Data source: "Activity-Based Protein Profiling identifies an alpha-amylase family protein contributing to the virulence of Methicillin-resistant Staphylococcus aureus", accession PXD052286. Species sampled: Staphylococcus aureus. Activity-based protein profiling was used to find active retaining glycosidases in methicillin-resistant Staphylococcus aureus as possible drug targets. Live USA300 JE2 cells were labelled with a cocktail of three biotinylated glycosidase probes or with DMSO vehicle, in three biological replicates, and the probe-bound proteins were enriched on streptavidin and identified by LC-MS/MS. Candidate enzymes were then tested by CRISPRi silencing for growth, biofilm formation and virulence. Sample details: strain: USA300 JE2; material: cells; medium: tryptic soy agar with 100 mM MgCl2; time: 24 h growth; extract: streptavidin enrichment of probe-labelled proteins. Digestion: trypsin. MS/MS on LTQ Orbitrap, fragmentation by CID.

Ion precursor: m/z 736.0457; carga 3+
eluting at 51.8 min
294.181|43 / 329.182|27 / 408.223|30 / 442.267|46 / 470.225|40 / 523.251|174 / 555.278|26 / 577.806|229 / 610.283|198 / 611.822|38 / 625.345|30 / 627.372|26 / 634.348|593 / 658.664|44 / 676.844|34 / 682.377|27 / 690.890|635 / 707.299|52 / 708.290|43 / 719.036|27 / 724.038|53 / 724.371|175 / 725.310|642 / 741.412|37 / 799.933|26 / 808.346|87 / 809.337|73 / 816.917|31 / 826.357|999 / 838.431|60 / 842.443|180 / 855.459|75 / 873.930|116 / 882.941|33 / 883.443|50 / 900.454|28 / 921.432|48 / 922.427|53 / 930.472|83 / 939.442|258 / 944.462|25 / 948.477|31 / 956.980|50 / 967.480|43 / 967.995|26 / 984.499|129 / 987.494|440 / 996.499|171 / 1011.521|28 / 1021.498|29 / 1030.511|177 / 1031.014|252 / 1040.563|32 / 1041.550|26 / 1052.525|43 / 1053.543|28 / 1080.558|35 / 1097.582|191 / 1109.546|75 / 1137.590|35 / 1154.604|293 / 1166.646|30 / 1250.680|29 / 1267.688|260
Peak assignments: 294.181 -> y2, 329.182 -> b3, 408.223 -> y3, 442.267 -> b4, 470.225 -> y8++, 523.251 -> y4, 555.278 -> y10++, 610.283 -> y5, 611.822 -> y11++, 707.299 -> y6-H2O, 708.290 -> y6-NH3, 725.310 -> y6, 808.346 -> y7-H2O, 809.337 -> y7-NH3, 826.357 -> y7, 838.431 -> b8-NH3, 855.459 -> b8, 873.930 -> y16-H2O++, 882.941 -> y16++, 883.443 -> y16++ 13C, 921.432 -> y8-H2O, 922.427 -> y8-H2O 13C, 930.472 -> y17-H2O++, 939.442 -> y8, 967.480 -> b9-NH3, 984.499 -> b9, 987.494 -> y18-H2O++, 996.499 -> y18++, 1052.525 -> y9, 1080.558 -> b10-NH3, 1097.582 -> b10, 1109.546 -> y10, 1154.604 -> b11, 1267.688 -> b12
Call: TLNIDNAIEIGLLTDSDNFK
Conf.: secure
PTMs: none
Calculated monoisotopic mass: 2205.1165 Da
Explained intensity: 63%
Protein: Phosphoribosylformylglycinamidine synthase subunit PurL (purL, P65900)
Residues: 679-698
Protein's organism: Staphylococcus aureus
Residues the ladder does not order: T1-L2, D5-I8, F19-K20